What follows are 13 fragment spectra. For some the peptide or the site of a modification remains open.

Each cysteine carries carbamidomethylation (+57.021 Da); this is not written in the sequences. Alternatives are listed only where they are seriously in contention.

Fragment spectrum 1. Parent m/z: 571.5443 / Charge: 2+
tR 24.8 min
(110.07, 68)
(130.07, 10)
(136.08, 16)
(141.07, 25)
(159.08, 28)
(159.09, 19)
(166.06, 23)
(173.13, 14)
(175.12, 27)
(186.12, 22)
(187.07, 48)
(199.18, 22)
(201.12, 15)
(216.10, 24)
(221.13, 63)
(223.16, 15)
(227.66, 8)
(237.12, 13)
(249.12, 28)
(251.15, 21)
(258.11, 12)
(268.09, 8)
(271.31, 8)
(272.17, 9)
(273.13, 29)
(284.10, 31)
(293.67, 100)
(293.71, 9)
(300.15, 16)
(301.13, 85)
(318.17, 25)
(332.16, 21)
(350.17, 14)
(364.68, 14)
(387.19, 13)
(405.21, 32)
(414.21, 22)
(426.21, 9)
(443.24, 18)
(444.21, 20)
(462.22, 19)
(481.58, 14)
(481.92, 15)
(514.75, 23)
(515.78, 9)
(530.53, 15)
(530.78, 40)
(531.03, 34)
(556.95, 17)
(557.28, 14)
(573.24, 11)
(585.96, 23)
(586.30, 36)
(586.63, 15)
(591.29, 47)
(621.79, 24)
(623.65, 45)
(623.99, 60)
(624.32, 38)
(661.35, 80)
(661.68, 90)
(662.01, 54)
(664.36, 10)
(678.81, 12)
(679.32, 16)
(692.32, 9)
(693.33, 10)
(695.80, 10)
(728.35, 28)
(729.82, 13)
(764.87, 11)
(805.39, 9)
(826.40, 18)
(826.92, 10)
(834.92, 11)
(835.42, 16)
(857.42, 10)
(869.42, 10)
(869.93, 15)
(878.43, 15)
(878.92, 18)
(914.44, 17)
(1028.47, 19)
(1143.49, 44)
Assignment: no peptide assigned

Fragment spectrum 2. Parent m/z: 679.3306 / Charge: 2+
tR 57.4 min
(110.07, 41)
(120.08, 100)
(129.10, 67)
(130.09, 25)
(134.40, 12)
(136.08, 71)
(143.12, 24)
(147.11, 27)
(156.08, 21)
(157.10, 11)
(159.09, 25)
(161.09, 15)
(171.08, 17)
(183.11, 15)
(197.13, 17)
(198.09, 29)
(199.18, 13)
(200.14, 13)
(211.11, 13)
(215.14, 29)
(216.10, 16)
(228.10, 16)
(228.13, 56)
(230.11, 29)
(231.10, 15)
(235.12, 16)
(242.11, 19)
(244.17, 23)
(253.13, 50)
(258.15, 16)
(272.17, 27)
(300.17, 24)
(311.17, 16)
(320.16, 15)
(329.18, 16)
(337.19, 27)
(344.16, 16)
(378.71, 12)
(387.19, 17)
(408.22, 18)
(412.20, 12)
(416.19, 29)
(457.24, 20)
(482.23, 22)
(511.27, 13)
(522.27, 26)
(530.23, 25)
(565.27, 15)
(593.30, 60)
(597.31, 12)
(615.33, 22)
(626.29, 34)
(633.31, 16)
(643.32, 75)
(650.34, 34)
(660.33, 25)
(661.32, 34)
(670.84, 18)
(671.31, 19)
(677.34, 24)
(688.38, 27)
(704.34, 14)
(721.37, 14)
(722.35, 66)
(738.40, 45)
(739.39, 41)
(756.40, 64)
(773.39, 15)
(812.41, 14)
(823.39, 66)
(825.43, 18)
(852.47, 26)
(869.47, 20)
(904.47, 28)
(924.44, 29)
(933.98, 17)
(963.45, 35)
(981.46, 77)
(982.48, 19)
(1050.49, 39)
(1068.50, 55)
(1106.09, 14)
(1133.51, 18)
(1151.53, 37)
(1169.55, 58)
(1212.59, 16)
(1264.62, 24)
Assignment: unassigned

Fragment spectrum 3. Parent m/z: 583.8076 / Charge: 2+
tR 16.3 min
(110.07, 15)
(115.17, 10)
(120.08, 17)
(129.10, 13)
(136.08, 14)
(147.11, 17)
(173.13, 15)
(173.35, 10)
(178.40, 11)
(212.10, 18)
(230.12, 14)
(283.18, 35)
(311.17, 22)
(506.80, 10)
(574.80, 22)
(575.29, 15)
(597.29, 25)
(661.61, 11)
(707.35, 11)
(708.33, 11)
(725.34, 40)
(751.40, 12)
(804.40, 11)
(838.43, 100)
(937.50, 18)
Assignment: AGTVLQEASYK
Assignment confidence: 95%
Not ruled out: -
Mods: none; Error: +2.4 ppm
Annotation: 129.10 -> y1-18, 136.08 -> imm Y, 147.11 -> y1, 212.10 -> b3-18, 230.12 -> b3, 311.17 -> b4-18, 574.80 -> parent-18^2, 575.29 -> parent-17^2, 597.29 -> y5, 707.35 -> y6-18, 708.33 -> y6-17, 725.34 -> y6, 838.43 -> y7, 937.50 -> y8

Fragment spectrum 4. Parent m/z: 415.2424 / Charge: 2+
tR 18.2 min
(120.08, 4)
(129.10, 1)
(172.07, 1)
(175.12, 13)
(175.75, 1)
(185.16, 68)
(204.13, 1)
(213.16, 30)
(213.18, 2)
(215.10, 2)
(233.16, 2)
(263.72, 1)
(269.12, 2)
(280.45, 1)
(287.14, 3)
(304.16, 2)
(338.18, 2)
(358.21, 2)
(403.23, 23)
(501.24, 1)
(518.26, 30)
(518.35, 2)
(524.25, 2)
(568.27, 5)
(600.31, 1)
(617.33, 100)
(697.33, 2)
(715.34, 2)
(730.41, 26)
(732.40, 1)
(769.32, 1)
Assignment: VLVDVER
Assignment confidence: 95%
Not ruled out: -
Mods: none; Error: -0.3 ppm
Annotation: 175.12 -> y1, 185.16 -> a2, 213.16 -> b2, 215.10 -> internal VD, 287.14 -> y2-17, 304.16 -> y2, 403.23 -> y3, 518.26 -> y4, 617.33 -> y5, 730.41 -> y6

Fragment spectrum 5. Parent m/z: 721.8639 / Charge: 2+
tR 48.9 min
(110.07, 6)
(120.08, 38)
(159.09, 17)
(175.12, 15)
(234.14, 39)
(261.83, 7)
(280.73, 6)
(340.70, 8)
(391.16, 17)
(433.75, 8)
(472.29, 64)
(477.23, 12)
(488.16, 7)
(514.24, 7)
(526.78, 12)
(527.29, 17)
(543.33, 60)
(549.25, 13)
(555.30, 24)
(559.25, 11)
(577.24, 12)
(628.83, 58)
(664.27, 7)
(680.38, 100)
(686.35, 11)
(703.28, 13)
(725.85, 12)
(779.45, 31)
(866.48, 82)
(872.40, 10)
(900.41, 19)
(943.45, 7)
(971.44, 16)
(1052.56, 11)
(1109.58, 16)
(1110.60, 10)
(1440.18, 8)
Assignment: no peptide assigned

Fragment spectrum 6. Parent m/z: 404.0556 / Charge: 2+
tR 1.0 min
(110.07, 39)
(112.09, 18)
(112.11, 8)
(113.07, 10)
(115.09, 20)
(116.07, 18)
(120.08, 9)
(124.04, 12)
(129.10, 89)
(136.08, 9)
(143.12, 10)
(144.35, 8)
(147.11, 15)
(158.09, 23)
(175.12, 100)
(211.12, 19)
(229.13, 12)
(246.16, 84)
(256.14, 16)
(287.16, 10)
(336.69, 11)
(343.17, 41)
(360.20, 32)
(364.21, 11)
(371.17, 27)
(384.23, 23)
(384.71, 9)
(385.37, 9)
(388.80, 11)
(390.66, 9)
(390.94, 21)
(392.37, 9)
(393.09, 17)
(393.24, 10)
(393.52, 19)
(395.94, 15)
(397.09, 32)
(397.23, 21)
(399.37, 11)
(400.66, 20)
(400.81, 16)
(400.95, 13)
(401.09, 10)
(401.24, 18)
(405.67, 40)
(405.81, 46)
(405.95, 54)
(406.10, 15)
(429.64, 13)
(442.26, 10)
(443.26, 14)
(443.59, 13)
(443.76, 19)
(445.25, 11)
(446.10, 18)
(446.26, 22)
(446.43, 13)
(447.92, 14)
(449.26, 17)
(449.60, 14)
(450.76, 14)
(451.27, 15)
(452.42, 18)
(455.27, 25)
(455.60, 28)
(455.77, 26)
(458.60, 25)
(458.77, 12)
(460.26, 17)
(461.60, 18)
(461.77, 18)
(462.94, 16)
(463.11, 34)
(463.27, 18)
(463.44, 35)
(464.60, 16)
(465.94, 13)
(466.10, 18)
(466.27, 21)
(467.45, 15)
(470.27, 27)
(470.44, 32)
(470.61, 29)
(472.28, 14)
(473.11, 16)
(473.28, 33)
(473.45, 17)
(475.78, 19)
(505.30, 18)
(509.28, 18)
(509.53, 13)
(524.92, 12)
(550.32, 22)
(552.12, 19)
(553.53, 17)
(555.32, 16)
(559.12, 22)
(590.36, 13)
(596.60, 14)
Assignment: none found

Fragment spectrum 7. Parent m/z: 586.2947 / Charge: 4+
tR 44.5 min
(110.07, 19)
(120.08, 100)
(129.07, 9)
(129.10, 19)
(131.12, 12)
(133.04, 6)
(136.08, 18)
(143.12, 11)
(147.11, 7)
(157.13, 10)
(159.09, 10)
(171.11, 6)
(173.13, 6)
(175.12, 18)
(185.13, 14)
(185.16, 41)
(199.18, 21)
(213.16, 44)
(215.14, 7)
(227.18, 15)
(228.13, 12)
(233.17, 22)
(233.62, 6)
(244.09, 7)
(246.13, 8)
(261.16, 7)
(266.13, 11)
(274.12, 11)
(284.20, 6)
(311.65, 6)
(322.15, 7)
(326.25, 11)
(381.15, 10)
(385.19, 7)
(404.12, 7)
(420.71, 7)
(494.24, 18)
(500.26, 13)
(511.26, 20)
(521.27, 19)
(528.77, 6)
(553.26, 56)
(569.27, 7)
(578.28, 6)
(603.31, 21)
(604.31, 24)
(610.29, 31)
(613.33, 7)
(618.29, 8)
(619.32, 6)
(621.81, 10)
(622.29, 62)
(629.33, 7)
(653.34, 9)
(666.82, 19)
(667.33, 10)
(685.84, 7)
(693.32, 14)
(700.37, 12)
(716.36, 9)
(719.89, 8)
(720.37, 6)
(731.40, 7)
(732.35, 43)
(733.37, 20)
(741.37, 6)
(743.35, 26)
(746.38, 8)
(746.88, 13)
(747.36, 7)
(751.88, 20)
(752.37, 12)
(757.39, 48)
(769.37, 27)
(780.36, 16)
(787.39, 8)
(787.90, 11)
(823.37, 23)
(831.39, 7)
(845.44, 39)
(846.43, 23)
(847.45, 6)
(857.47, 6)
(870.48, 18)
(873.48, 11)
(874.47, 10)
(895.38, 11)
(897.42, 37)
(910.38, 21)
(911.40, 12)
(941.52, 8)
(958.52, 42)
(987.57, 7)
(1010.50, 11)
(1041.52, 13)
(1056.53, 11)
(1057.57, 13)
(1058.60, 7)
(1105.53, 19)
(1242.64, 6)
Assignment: HQDLQFAGLLNPLDSPHHM(ox)R
Assignment confidence: 99%
Not ruled out: -
Mods: oxidation on M19; Error: +4.7 ppm
Annotation: 110.07 -> imm H, 120.08 -> imm F, 175.12 -> y1, 266.13 -> b2, 284.20 -> internal GLL, 311.65 -> b5^2, 322.15 -> y2, 381.15 -> b3, 385.19 -> b6^2, 420.71 -> b7^2, 494.24 -> b4, 521.27 -> y9-64^2, 553.26 -> y9^2, 578.28 -> y10-64^2, 610.29 -> y10^2, 619.32 -> b11^2, 622.29 -> b5, 629.33 -> y5-64, 666.82 -> y11^2, 693.32 -> y5, 716.36 -> y6-64, 743.35 -> y13-17^2, 751.88 -> y13^2, 769.37 -> b6, 780.36 -> y6, 787.39 -> y14^2, 787.90 -> y14^2 isotope, 823.37 -> b7-17, 831.39 -> y7-64, 895.38 -> y7, 897.42 -> b8, 1010.50 -> b9, 1041.52 -> y9-64, 1105.53 -> y9

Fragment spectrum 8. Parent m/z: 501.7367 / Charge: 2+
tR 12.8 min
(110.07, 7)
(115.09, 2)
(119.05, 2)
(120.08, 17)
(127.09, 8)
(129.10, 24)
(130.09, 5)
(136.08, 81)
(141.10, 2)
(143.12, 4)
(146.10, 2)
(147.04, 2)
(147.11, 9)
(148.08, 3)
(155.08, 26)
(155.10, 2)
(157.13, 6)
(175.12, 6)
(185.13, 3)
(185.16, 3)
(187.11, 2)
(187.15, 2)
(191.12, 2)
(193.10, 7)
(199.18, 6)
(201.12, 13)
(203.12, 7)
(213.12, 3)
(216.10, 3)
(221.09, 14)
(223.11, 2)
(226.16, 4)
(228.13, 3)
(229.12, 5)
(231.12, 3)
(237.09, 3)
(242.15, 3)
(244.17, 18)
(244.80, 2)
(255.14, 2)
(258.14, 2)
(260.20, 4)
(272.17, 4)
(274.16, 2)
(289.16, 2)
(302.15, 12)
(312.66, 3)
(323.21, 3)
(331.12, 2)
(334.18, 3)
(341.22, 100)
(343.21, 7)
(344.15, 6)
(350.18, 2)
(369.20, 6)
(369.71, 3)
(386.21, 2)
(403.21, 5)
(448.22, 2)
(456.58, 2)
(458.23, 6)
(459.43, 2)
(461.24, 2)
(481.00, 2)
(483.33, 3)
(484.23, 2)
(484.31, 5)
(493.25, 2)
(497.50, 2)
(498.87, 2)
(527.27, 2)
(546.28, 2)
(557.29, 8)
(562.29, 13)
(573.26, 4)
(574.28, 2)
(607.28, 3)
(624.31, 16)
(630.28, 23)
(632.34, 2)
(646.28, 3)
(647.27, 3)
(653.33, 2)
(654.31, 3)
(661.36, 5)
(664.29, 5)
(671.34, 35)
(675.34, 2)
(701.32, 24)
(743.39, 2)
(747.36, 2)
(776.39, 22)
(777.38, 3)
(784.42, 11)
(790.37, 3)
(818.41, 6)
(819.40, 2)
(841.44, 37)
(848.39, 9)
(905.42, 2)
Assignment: no reliable match

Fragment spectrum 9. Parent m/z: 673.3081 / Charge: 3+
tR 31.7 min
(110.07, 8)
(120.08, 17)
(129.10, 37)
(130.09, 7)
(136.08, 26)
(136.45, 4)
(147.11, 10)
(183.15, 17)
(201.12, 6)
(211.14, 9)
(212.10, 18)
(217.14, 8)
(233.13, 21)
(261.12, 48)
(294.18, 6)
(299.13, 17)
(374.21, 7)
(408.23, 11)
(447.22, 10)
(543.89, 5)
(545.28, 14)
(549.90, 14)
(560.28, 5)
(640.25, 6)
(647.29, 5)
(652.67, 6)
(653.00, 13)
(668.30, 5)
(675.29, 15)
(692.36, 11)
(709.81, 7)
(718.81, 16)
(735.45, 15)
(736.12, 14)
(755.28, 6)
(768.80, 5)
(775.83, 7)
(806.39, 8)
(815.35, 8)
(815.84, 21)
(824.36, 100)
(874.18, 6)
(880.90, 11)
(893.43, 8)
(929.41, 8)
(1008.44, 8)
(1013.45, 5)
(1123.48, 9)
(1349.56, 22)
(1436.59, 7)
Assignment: no peptide assigned

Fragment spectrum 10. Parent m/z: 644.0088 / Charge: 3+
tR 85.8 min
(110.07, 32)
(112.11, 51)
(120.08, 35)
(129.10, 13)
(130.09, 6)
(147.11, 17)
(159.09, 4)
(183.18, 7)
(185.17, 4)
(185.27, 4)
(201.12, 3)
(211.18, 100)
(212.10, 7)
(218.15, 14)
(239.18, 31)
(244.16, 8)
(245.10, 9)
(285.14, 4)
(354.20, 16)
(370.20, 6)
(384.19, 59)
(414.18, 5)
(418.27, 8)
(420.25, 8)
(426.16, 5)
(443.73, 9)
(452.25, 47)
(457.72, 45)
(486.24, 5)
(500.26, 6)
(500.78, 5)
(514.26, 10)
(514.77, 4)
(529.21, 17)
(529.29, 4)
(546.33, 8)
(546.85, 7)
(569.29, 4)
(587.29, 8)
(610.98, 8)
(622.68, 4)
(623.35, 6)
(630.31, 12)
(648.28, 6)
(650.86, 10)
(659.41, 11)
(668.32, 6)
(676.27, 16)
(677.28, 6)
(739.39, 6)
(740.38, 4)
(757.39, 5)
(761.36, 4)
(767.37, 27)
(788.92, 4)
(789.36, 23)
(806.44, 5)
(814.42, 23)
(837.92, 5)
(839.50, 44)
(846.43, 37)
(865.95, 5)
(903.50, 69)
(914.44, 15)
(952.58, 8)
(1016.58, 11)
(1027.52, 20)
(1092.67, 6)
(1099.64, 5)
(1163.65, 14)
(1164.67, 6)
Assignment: unidentified

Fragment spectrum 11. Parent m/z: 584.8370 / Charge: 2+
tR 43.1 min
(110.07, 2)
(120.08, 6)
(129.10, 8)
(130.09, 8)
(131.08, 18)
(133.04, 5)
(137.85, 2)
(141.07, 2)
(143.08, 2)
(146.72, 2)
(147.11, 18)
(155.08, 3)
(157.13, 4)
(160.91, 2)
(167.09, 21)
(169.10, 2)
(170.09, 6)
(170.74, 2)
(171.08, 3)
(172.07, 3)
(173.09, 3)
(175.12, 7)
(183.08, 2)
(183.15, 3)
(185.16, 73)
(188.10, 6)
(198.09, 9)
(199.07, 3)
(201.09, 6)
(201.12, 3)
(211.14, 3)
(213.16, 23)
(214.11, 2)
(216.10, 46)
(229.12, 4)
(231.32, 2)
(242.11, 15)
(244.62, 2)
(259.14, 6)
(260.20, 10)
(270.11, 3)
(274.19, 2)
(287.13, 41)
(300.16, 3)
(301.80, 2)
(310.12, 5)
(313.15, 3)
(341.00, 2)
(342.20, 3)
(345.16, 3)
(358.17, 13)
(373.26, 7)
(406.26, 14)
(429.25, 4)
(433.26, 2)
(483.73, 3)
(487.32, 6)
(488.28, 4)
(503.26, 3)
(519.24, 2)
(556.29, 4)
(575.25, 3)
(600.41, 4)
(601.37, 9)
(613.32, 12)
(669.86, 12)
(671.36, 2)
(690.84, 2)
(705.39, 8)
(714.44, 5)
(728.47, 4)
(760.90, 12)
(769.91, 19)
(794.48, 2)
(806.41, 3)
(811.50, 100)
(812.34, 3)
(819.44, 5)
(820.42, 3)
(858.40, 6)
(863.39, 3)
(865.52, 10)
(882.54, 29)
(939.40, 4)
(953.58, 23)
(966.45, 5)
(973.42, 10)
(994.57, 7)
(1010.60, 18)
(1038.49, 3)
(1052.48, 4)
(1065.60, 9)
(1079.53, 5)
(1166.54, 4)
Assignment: not identified

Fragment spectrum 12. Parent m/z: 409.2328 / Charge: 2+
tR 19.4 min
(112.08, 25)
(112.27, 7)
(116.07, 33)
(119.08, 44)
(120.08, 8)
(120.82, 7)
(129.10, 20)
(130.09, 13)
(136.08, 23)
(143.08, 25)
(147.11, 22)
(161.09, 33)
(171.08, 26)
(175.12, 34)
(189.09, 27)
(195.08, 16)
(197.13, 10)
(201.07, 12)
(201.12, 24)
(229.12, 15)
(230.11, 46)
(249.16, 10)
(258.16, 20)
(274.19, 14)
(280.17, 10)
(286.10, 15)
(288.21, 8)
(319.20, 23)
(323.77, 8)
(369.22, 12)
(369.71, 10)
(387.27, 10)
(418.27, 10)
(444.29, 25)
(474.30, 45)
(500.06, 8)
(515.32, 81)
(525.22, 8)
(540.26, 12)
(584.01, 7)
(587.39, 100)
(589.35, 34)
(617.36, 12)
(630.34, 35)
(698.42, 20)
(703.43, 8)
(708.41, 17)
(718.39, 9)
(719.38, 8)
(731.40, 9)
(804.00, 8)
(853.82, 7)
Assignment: VEAMVIR
Assignment confidence: 80%
Not ruled out: other [20%]
Annotation: 175.12 -> y1, 201.12 -> a2, 229.12 -> b2, 288.21 -> y2, 387.27 -> y3, 589.35 -> y5, 718.39 -> y6

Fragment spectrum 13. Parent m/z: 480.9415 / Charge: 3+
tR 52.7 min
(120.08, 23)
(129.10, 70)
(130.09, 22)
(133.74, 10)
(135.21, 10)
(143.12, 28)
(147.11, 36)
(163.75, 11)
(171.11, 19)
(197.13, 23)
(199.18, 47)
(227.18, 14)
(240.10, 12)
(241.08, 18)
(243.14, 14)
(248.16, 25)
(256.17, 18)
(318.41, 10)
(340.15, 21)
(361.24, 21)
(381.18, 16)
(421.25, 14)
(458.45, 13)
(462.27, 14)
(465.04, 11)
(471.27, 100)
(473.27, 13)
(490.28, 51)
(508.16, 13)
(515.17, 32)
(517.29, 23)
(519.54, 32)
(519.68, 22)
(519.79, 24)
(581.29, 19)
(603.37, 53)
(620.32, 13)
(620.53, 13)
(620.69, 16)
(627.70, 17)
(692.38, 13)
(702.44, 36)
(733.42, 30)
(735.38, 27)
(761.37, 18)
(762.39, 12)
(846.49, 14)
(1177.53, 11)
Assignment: none found

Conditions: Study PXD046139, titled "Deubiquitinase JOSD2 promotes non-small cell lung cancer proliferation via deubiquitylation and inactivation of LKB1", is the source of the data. The origin of the sample is Homo sapiens. The sample: material: cell lysate affinity pull-down. Digestion: trypsin. The instrument in this experiment was Q Exactive Plus; ions were fragmented by HCD.